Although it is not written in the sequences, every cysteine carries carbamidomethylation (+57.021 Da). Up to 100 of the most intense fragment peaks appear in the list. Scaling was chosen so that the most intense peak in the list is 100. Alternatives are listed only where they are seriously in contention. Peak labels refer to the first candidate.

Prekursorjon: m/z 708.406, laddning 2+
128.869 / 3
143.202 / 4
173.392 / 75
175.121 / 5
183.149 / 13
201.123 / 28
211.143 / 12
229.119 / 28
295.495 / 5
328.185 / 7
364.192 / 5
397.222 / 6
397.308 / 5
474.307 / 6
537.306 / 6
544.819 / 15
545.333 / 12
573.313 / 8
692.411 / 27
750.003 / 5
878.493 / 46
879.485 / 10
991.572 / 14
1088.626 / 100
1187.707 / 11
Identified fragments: y1 175.121, y4 474.307, y5 545.333, y6 692.411, y7 878.493, y8 991.572, y9 1088.626, y9++ 544.819, y10 1187.707, b2 229.119, b3 328.185, a2 201.123, int(PL-CO) 183.149, int(PL) 211.143, int(PLW) 397.222
Candidates: {"DIVPLWFASVLR": "99%"}
Chemical formula: C69H106N16O16
Intensity explained: 72%
Bond coverage: 8 of 11
Protein match: Haloacetate dehalogenase H-2 (dehH2, A0A0D8FWP7)
Protein positions: 32-43
Species: Ferrimicrobium acidiphilum

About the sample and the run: The analysed material came from Ferrimicrobium acidiphilum DSM 19497. Conditions of this sample: run type: fraction series; strain: DSM 19497; material: cells; fraction: basic reverse phase fraction 07. Digestion was done with trypsin. The mass spectrometer used was Orbitrap Fusion, with HCD as the fragmentation method.